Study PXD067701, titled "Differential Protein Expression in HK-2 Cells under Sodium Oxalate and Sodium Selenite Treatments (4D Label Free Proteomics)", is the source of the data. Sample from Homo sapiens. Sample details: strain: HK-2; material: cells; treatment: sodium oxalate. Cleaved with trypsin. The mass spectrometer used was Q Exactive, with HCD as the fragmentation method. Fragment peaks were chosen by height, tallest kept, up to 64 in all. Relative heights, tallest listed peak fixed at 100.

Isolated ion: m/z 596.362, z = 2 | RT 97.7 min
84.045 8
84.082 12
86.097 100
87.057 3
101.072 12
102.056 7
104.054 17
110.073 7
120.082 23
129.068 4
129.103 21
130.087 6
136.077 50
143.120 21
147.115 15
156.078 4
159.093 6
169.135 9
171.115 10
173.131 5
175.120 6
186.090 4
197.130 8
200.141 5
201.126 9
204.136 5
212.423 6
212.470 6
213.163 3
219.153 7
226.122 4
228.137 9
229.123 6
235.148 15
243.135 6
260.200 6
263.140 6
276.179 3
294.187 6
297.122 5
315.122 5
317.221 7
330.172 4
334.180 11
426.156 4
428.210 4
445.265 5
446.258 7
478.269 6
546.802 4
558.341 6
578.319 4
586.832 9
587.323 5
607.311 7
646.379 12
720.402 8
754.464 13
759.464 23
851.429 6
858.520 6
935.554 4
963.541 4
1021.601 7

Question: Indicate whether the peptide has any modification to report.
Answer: No, none to report.

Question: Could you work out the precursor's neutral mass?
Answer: 1190.709 Da, the result of (m/z minus 1.00728) times 2.

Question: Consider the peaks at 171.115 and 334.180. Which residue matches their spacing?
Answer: A gap of 163.065 fits tyrosine (Y), residue mass 163.063.

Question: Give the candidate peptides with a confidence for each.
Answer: GIYVLSLEIGK
Estimated confidence: 99%

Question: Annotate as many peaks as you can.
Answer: 147.115 (y1), 204.136 (y2), 317.221 (y3), 446.258 (y4), 646.379 (y6), 759.464 (y7), 858.520 (y8), 1021.601 (y9), 171.115 (b2), 334.180 (b3), 129.103 (y1-H2O), 130.087 (y1-NH3), 143.120 (a2), 173.131 (LS-CO internal), 201.126 (LS internal), 213.163 (VL internal), 235.148 (YV-CO internal), 243.135 (LE internal), 263.140 (YV internal), 84.045 (imm. E-H2O), 84.082 (imm. K-NH3), 86.097 (imm. L/I), 102.056 (imm. E), 136.077 (imm. Y)

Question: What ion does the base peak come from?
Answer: The peak at m/z 86.097 belongs to imm. L/I, i.e. the immonium ion of leucine or isoleucine.